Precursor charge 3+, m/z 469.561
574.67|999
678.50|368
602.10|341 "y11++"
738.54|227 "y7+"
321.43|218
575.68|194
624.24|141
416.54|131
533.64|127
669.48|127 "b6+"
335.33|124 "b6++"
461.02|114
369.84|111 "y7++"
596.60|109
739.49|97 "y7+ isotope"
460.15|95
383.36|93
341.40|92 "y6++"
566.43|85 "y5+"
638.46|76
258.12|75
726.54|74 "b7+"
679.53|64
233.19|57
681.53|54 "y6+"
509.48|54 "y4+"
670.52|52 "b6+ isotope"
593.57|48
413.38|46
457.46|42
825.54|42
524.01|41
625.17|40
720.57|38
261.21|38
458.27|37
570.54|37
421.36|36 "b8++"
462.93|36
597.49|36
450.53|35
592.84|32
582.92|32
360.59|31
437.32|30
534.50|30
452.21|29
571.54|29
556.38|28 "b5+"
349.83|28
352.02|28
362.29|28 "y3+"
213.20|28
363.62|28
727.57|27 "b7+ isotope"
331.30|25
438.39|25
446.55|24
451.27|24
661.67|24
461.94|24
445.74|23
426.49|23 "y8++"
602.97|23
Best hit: GFDHVLGN(+0.98)GFNTK (very high, 99%)
Modifications: deamidation on N8; Calculated mass: 1405.6626 Da; Matched intensity: 29%

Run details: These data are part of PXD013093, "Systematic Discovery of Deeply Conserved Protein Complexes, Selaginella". The sample was taken from Selaginella moellendorffii. The sample: run type: fraction series; material: green tissue; extract: native protein extract, size exclusion chromatography; fraction: SEC fraction 26. The protein sample was treated with trypsin for digestion. Acquired on Orbitrap Fusion Lumos. Fragments were measured at unit resolution, so match them within 0.5 m/z.